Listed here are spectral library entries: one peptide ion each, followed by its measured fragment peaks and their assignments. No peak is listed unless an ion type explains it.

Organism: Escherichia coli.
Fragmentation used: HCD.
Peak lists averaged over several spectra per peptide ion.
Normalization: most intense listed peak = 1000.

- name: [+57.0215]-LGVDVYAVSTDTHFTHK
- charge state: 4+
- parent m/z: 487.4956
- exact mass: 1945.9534
m/z	Abund	ion
136.076	1000	imm(Y)
143.118	598	a1
147.113	106	y1
171.076	70	int ST-18
171.113	96	b1
187.108	76	int VS
189.087	68	int ST
200.139	70	a2
228.134	322	b2
239.114	88	int TH
284.172	81	y2
327.202	132	b3
385.219	88	y3
442.229	782	b4
513.303	151	a5
532.287	100	y4
537.254	157	y9(2+)
541.297	251	b5
669.347	78	y5
704.361	72	b6
770.395	75	y6
885.420	87	y7
1073.501	132	y9
$$$$
Confidence: high